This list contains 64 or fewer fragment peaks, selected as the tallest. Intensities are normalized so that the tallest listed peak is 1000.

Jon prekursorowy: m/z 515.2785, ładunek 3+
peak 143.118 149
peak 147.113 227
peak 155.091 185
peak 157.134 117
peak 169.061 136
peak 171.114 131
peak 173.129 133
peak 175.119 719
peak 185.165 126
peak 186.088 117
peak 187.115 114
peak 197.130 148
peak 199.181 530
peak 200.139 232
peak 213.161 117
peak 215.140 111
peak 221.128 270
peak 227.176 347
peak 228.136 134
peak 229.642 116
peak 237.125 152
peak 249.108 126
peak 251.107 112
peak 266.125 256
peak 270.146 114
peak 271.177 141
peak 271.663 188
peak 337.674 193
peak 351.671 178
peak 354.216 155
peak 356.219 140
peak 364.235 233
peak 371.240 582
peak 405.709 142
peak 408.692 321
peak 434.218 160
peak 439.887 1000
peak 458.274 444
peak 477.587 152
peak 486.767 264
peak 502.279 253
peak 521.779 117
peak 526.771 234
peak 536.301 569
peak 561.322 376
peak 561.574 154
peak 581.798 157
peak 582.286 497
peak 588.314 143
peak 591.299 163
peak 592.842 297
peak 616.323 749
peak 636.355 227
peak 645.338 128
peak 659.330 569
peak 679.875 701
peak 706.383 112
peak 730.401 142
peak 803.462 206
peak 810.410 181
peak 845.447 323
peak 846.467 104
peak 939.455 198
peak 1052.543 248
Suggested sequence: LLHQLEGHNMPVR, near certain
PTMs: none; Theoretical neutral mass: 1542.8089 Da; Explained intensity: 44%; Bonds covered: 10 of 12; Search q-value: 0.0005; Precursor neutral mass: 1542.814 Da; Order not fixed by the main ion series: G7-H8, P11-V12
Peak identities:
175.119 → y1
199.181 → a2
227.176 → b2
354.216 → y3-NH3
364.235 → b3
371.240 → y3
405.709 → y7++
439.887 → y11+++
477.587 → y12+++
502.279 → y4
521.779 → b9++
526.771 → y9++
581.798 → y10-H2O++
582.286 → y10-NH3++
616.323 → y5
659.330 → y11++
810.410 → y7
939.455 → y8
1052.543 → y9

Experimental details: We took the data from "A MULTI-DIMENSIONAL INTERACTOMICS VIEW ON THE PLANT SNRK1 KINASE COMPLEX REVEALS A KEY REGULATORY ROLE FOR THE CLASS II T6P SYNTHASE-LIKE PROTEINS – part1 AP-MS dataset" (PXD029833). Material from Arabidopsis thaliana was analysed. Protein digestion was performed with trypsin.